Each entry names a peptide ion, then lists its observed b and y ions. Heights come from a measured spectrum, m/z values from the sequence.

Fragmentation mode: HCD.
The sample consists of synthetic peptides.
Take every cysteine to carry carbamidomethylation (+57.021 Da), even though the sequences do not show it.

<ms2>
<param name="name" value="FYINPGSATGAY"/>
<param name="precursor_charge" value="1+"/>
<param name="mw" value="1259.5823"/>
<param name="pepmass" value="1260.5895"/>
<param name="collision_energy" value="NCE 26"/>
<mz>723.331 837.374 850.409 1079.516 951.457 538.266 779.372 311.139 1008.479 692.340 950.458 424.223 635.319</mz>
<rel_int>1.000 0.180 0.120 0.120 0.080 0.050 0.050 0.040 0.040 0.030 0.030 0.020 0.020</rel_int>
<annotation>"y8" "y9" "b8" "b11" "b9" "b4" "b7" "b2" "b10" "b6" "y10" "b3" "b5"</annotation>
</ms2>

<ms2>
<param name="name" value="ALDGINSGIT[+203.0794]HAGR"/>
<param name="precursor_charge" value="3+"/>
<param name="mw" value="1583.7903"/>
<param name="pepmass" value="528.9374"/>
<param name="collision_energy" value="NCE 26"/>
<mz>700.842 185.128 357.177 643.328 300.155 558.276 440.236 470.261 303.178 232.140 914.469 757.384 501.254 614.818 744.363 1115.544 671.336 457.738 175.119 584.304 1001.501</mz>
<rel_int>1.000 0.870 0.270 0.230 0.220 0.190 0.130 0.120 0.110 0.100 0.100 0.060 0.050 0.050 0.050 0.050 0.040 0.030 0.020 0.020 0.020</rel_int>
<annotation>"y12(2+)" "b2" "b4" "y11(2+)" "b3" "y9(2+)" "y4" "b5" "y3" "y2" "y7" "y13(2+)" "y8(2+)" "y10(2+)" "y5" "y9" "b7" "y7(2+)" "y1" "b6" "y8"</annotation>
</ms2>

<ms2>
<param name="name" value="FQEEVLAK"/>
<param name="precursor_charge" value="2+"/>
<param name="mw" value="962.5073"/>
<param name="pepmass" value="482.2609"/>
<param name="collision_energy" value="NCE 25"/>
<mz>688.388 276.134 816.446 559.345 218.150 408.727 331.234 147.113 430.302 405.177 534.219 633.288 746.372</mz>
<rel_int>1.000 0.420 0.160 0.120 0.100 0.100 0.080 0.060 0.060 0.040 0.020 0.020 0.010</rel_int>
<annotation>"y6" "b2" "y7" "y5" "y2" "y7(2+)" "y3" "y1" "y4" "b3" "b4" "b5" "b6"</annotation>
</ms2>

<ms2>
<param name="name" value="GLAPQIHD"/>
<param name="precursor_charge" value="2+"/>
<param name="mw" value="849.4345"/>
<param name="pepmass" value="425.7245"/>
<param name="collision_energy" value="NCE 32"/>
<mz>171.113 271.104 305.153 609.299 384.188 680.336 339.203 512.246 242.150 340.672 134.045</mz>
<rel_int>1.000 0.960 0.930 0.800 0.350 0.270 0.230 0.150 0.140 0.050 0.020</rel_int>
<annotation>"b2" "y2" "y5(2+)" "y5" "y3" "y6" "b4" "y4" "b3" "y6(2+)" "y1"</annotation>
</ms2>

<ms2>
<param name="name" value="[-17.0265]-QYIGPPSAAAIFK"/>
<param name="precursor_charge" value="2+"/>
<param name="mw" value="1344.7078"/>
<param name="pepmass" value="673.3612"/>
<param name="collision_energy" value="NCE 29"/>
<mz>451.261 804.461 958.536 901.514 388.187 445.208 294.181 479.771 707.409 402.734 147.113 549.340 620.377 407.265 478.302 536.313 275.103 542.261 868.420</mz>
<rel_int>1.000 0.460 0.290 0.270 0.160 0.140 0.110 0.110 0.080 0.070 0.040 0.040 0.040 0.030 0.030 0.030 0.010 0.010 0.010</rel_int>
<annotation>"y9(2+)" "y8" "y10" "y9" "b3" "b4" "y2" "y10(2+)" "y7" "y8(2+)" "y1" "y5" "y6" "y3" "y4" "y11(2+)" "b2" "b5" "b9"</annotation>
</ms2>

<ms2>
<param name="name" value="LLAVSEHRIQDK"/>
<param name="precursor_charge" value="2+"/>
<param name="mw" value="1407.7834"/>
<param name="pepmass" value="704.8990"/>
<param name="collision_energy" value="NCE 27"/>
<mz>591.815 1012.517 631.846 298.213 227.175 556.296 648.357 1182.623 796.442 574.333 1111.585 147.113 506.762 659.383 262.140 925.485 906.516 1262.685 390.198 1147.658 1019.600 397.281 750.414 503.282 613.356</mz>
<rel_int>1.000 0.910 0.800 0.650 0.540 0.480 0.480 0.430 0.410 0.240 0.230 0.200 0.190 0.170 0.160 0.160 0.140 0.130 0.110 0.100 0.090 0.070 0.070 0.060 0.060</rel_int>
<annotation>"y10(2+)" "y8" "b11(2+)" "b3" "b2" "y9(2+)" "y11(2+)" "y10" "y6" "b10(2+)" "y9" "y1" "y8(2+)" "y5" "y2" "y7" "b8" "b11" "y3" "b10" "b9" "b4" "b7" "y4" "b6"</annotation>
</ms2>

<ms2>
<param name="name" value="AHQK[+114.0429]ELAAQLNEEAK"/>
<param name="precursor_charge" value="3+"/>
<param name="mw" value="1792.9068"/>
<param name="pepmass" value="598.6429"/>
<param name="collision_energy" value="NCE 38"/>
<mz>209.103 703.362 590.278 337.162 218.150 902.458 708.342 476.235 831.421 973.495 147.113 347.193 821.426 892.464 579.300 963.501 411.217 446.735 354.675 1086.579 290.154 724.368 1091.559 546.283</mz>
<rel_int>1.000 0.780 0.630 0.420 0.380 0.370 0.290 0.240 0.240 0.190 0.180 0.170 0.160 0.130 0.110 0.100 0.070 0.070 0.060 0.040 0.020 0.020 0.020 0.010</rel_int>
<annotation>"b2" "y6" "y5" "b3" "y2" "y8" "b5" "y4" "y7" "y9" "y1" "y3" "b6" "b7" "b4" "b8" "b6(2+)" "b7(2+)" "b5(2+)" "y10" "b4(2+)" "b12(2+)" "b9" "b9(2+)"</annotation>
</ms2>

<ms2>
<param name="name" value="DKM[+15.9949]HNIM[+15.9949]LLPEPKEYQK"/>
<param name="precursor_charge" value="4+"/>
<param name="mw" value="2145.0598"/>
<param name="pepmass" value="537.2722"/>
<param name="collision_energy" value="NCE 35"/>
<mz>396.716 508.239 509.764 147.113 451.697 792.425 321.637 564.781 567.277 1018.520 566.306 378.179 438.235 695.372 696.366 528.224 622.848 642.266 244.129 275.171 677.828 264.615 502.274 755.350 348.190 1015.470 391.165 461.237 585.975 613.307 634.987 902.386 921.468 1128.554 1131.604</mz>
<rel_int>1.000 0.550 0.540 0.520 0.340 0.320 0.260 0.250 0.210 0.200 0.150 0.140 0.130 0.110 0.100 0.080 0.070 0.070 0.060 0.060 0.050 0.040 0.040 0.040 0.030 0.030 0.020 0.020 0.020 0.020 0.020 0.020 0.020 0.020 0.020</rel_int>
<annotation>"y6(2+)" "b8(2+)" "y8(2+)" "y1" "b7(2+)" "y6" "b5(2+)" "b9(2+)" "y4" "y8" "y9(2+)" "b6(2+)" "y3" "y5" "y11(2+)" "b4" "y10(2+)" "b5" "b2" "y2" "b11(2+)" "b4(2+)" "y12(3+)" "b6" "y5(2+)" "b8" "b3" "y7(2+)" "y14(3+)" "b10(2+)" "y15(3+)" "b7" "y7" "b9" "y9"</annotation>
</ms2>

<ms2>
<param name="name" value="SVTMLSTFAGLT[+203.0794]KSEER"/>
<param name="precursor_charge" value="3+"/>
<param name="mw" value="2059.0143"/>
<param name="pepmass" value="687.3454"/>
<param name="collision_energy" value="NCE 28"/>
<mz>937.464 187.108 821.420 764.878 288.155 938.465 886.940 304.162 721.362 419.196 520.236 1122.564 433.204 175.119 532.280 1193.601 648.331 597.304 952.458 533.275 619.312 670.838</mz>
<rel_int>1.000 0.910 0.670 0.630 0.580 0.540 0.320 0.210 0.190 0.140 0.110 0.100 0.090 0.080 0.080 0.080 0.070 0.050 0.030 0.020 0.020 0.020</rel_int>
<annotation>"y15(2+)" "b2" "y13(2+)" "y12(2+)" "b3" "b9" "y14(2+)" "y2" "y11(2+)" "b4" "y4" "y8" "y3" "y1" "b5" "y9" "y5" "y9(2+)" "y6" "y7(2+)" "b6" "y10(2+)"</annotation>
</ms2>

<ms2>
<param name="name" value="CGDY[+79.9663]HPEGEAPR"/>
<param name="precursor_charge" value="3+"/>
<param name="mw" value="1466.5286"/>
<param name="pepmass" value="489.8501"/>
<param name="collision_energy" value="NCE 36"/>
<mz>755.368 529.273 658.315 175.119 343.209 272.172 378.188 568.232 446.717 625.746 654.256 333.086 172.108 713.175 472.251 218.059</mz>
<rel_int>1.000 0.640 0.410 0.290 0.270 0.230 0.190 0.160 0.120 0.120 0.110 0.090 0.080 0.080 0.040 0.020</rel_int>
<annotation>"y7" "y5" "y6" "y1" "y3" "y2" "y7(2+)" "y9(2+)" "y8(2+)" "y10(2+)" "y11(2+)" "b3" "y3(2+)" "b5" "y4" "b2"</annotation>
</ms2>